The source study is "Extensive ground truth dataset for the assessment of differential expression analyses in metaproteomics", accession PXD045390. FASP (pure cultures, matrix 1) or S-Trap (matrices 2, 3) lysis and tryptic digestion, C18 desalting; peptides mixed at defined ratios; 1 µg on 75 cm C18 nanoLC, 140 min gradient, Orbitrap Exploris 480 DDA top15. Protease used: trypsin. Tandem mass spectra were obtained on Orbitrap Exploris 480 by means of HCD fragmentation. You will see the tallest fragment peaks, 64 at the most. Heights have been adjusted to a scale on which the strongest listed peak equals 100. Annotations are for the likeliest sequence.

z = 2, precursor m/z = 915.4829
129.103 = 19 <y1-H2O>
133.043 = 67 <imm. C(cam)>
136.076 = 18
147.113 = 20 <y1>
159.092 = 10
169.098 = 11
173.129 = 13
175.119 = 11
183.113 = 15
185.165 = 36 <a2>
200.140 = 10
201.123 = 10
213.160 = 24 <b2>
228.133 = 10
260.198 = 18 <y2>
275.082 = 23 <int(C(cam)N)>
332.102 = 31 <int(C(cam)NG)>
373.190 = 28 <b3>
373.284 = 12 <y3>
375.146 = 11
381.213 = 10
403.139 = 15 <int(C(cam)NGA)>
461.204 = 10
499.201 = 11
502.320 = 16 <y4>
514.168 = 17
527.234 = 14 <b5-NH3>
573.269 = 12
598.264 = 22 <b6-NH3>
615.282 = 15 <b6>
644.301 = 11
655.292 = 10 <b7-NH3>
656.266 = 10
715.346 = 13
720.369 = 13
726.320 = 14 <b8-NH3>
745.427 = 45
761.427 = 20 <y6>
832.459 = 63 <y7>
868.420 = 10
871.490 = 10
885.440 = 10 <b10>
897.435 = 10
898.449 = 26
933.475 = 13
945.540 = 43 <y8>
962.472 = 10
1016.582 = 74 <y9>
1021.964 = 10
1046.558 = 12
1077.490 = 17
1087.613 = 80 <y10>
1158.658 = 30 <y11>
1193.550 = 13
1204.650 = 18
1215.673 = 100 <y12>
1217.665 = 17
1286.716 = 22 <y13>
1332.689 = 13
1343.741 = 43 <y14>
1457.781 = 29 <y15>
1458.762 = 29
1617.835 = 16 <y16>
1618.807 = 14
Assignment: LVC(cam)NGAGAAAIAC(cam)VELIK
P(correct): 99%
Elemental formula: C78H136N22O24S2
Theoretical neutral mass: 1828.9539 Da
Share of listed intensity explained: 65%
Bonds covered: 15 of 17
Observed mass: 1828.951 Da
Residues whose order the peaks leave open: L1-V2, C13-V14